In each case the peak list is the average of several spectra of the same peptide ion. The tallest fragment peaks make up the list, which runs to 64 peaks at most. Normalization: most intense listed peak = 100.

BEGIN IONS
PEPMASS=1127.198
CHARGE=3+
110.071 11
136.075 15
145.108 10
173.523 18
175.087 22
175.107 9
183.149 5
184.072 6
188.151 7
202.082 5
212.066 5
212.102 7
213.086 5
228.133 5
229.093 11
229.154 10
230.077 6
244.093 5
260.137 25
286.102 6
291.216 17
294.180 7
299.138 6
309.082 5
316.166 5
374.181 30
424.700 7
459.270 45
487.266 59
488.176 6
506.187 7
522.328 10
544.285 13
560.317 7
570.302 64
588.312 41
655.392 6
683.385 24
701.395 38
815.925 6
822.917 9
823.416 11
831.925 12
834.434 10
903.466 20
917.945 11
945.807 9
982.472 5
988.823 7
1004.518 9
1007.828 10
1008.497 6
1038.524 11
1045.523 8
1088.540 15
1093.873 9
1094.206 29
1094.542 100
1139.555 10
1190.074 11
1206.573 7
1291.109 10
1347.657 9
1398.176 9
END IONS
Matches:
- (itraq4)-DNLTLW(ox)TSDLQGDQT(ph)EEK(itraq4)SK(itraq4)DEGLE - 0.45
- (itraq4)-DNLTLW(ox)TSDLQGDQTEEK(itraq4)S(ph)K(itraq4)DEGLE - 0.45
From protein: 14-3-3 protein I (14-3-3I, C0H4V6) | Protein's organism: Plasmodium falciparum
Peak annotations, taking the likeliest candidate: parent-H3PO4³⁺ = 1094.542; b4-H2O = 570.302; b3 = 487.266; a3 = 459.270; b4 = 588.312; b5 = 701.395; b2 = 374.181; b1 = 260.137; b5-H2O = 683.385; b6 = 903.466; y12-H3PO4²⁺ = 831.925; y19-H3PO4²⁺ = 1190.074; y16-H3PO4²⁺ = 1038.524; y14-H3PO4²⁺ = 917.945; y6 = 834.434; tag ion = 145.108; y18-H3PO4²⁺ = 1139.555; y20-H3PO4²⁺ = 1291.109; y21-H3PO4²⁺ = 1347.657; b7 = 1004.518; y22-H3PO4²⁺ = 1398.176; a4 = 560.317; b9 = 1206.573; internal W(ox)TSD = 506.187; internal DQ = 244.093; internal NL = 228.133; internal LW(ox) = 316.166

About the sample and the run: The sample was sourced from Plasmodium falciparum. The fragmentation method was HCD.